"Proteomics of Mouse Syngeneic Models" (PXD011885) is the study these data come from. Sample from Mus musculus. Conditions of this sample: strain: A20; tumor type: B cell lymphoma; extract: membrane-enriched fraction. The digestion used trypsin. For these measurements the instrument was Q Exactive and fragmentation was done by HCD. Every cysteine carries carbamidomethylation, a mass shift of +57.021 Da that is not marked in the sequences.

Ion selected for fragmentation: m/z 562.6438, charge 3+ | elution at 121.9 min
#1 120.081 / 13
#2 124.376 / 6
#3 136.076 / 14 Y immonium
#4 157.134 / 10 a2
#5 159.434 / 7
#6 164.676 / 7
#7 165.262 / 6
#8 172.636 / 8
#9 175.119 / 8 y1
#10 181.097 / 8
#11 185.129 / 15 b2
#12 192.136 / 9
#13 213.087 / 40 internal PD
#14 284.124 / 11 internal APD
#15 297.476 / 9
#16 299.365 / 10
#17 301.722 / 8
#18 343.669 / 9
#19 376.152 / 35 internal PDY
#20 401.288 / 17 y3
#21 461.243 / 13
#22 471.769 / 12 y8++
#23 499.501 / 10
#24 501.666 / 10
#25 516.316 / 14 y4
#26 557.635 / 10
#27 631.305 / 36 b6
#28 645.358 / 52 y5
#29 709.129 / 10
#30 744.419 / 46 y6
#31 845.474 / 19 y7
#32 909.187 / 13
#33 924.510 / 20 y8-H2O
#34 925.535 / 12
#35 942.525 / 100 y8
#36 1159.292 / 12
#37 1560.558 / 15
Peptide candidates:
- IAAPDYIPTVEDILR, 99%
PTMs: none; Molecular formula: C77H124N18O24; Precursor mass error: +3.5 ppm; Backbone bonds with an ion: 9 of 14; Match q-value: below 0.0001; From protein: Guanine nucleotide-binding protein G(z) subunit alpha (Gnaz, O70443); Residues: 163-177; Species: Mus musculus; Observed mass: 1684.910 Da; Residues the ladder does not order: I1-A2, A3-Y6